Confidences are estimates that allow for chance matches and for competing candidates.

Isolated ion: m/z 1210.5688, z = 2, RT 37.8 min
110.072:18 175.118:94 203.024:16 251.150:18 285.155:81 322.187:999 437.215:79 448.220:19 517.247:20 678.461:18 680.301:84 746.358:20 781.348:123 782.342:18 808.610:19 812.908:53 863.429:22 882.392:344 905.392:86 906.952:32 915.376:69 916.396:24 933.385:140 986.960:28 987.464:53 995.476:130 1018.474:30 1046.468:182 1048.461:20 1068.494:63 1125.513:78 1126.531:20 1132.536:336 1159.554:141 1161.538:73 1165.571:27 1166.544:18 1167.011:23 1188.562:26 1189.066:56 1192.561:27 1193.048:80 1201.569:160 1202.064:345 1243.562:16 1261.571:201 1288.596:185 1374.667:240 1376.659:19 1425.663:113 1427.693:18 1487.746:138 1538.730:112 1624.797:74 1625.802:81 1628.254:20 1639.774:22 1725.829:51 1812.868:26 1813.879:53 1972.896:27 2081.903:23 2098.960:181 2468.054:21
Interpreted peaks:
110.072: Imm-H
175.118: y1
251.150: internal HL
285.155: b3
322.187: y2
437.215: y3
448.220: b4
680.301: y5
781.348: y6
812.908: y13^2
863.429: y14^2
882.392: y7
905.392: a8
906.952: y15^2
915.376: b8-H2O
933.385: b8
986.960: y16^2
987.464: y16^2 iso1
995.476: y8
1018.474: a9
1046.468: b9
1068.494: y17^2
1125.513: y18^2
1132.536: y9
1159.554: b10
1201.569: p-H2O^2
1202.064: p-NH3^2
1243.562: y10-H2O
1261.571: y10
1288.596: b11
1374.667: y11
1425.663: b12
1487.746: y12
1538.730: b13
1624.797: y13
1625.802: y13 iso1
1639.774: b14
1725.829: y14
1812.868: y15
1813.879: y15 iso1
1972.896: y16
2081.903: b18-NH3
2098.960: b18
Best hit: VANYC[+57.0215]STHLLEHITTNEDFR - confident, 99%
Modified residues: carbamidomethylation on C5; Mass error: +0.2 ppm; Intensity explained: 90%; Cleavages seen: 17 of 19; Source protein: Protein phosphatase 1B (PPM1B, O75688); Taxon: Homo sapiens; Precursor neutral mass: 2419.123 Da; Order not fixed by the main ion series: V1-A2, N16-E17

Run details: Material from Homo sapiens was analysed. Recorded for this sample: strain: HEK293; material: cells; extract: anti-FLAG immunoprecipitate. Protein digestion was performed with trypsin. How were the ions fragmented? By HCD.